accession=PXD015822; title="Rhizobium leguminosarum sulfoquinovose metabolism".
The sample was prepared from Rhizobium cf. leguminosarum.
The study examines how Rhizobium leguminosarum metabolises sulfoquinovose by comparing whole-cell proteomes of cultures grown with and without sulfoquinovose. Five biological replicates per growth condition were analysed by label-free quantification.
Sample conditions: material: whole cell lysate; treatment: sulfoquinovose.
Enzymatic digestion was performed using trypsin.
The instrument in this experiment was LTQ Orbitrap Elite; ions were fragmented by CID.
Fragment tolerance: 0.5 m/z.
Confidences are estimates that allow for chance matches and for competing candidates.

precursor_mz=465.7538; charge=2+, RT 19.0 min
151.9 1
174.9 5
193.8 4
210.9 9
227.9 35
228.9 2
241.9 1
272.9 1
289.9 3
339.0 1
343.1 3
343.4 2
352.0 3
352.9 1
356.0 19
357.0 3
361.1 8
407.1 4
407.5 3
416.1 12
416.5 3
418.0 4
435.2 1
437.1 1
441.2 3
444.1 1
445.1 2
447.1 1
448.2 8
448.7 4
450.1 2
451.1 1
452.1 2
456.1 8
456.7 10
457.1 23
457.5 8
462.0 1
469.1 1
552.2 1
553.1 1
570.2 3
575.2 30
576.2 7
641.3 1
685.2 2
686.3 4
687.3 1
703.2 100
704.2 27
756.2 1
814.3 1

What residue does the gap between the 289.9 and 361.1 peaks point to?
Gap 71.2: alanine (A), residue mass 71.0.

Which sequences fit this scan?
VQQITADR 99%

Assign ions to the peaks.
mz,ion
174.9,y1
289.9,y2
361.1,y3
575.2,y5
703.2,y6
352.0,y6^2
416.1,y7^2
227.9,b2
356.0,b3
570.2,b5
686.3,y6-NH3
407.1,y7-H2O^2
210.9,b2-NH3
441.2,a4
456.7,prec-H2O^2
357.0,b3+i
576.2,y5+i
687.3,y6-NH3+i
704.2,y6+i

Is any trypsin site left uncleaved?
No missed sites.